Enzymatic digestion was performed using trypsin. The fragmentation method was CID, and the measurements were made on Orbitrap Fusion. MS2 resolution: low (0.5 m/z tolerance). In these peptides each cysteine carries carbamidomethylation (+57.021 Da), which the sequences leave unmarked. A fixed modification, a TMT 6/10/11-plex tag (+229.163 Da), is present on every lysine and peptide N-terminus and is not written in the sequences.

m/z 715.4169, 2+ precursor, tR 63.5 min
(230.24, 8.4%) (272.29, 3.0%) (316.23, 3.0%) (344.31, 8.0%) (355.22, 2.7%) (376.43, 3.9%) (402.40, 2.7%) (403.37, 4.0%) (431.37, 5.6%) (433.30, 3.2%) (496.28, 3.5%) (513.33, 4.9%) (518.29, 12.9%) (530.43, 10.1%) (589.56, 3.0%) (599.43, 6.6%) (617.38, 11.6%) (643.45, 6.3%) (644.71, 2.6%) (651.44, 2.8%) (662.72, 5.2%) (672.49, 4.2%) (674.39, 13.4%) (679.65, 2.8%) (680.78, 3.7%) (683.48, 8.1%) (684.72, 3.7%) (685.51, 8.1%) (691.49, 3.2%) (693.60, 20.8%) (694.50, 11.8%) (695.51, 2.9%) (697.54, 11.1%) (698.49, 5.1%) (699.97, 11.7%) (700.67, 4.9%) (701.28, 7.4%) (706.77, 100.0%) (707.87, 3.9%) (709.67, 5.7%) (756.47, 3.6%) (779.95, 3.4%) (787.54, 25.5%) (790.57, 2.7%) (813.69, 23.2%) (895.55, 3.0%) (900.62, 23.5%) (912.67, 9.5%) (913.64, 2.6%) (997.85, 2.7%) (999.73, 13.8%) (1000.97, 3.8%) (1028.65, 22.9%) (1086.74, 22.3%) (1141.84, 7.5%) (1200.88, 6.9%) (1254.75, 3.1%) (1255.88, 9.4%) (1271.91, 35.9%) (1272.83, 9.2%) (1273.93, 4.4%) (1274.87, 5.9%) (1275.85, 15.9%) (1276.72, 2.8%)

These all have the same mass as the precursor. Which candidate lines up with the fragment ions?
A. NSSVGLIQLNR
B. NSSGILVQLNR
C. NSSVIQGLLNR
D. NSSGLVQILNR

Choice A, NSSVGLIQLNR. b and y ions with a match: 18 for A, 12 for B, 13 for C and 12 for D.

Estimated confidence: very high, 99%
Fragment ions: {"y2-NH3": 272.29, "a1": 316.23, "b1": 344.31, "y3": 402.40, "a2": 403.37, "b2": 431.37, "y4-NH3": 513.33, "b3": 518.29, "y4": 530.43, "a4": 589.56, "b4-H2O": 599.43, "b4": 617.38, "y5": 643.45, "b5": 674.39, "precursor-H2O++": 706.77, "y6": 756.47, "b6": 787.54, "y7": 813.69, "y8-NH3": 895.55, "b7": 900.62, "y8": 912.67, "y8 isotope": 913.64, "y9": 999.73, "b8": 1028.65, "y10": 1086.74, "b9": 1141.84, "b10": 1255.88}